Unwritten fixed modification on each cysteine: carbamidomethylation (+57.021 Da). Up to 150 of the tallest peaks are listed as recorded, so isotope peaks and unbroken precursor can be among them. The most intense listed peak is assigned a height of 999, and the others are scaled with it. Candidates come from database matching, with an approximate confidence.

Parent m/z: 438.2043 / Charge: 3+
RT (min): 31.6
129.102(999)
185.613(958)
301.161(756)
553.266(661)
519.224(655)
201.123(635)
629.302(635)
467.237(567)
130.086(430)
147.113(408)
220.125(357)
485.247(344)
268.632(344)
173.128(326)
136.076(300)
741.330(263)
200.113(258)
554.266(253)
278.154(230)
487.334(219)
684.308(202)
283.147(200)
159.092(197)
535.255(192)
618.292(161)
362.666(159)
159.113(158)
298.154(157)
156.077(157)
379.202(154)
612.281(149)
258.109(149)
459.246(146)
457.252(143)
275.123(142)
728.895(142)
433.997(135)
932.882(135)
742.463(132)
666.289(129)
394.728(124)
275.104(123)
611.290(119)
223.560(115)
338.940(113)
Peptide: (+43.01)-RTPSSGMSSTMK [90%]
Mods: carbamylation on the N-terminus | Molecular formula: C50H89N17O20S2 | Calculated mass: 1311.5911 Da | Matched intensity: 52% | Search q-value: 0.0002 | Observed mass: 1311.591 Da
Ions assigned: y1 at 147.113, y2 at 278.154, y3 at 379.202, y5 at 553.266, y6 at 684.308, y7 at 741.330, b1 at 200.113, b2 at 301.161, b4 at 485.247, b6 at 629.302, y1-H2O at 129.102, y1-NH3 at 130.086, y5-H2O at 535.255, y6-H2O at 666.289, b4-H2O at 467.237, b6-H2O at 611.290, b6-NH3 at 612.281, a4 at 457.252, y5 isotope at 554.266

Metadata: The peptides come from proteins digested with trypsin. Mass spectrometer: Orbitrap Exploris 480. Fragmentation method: HCD.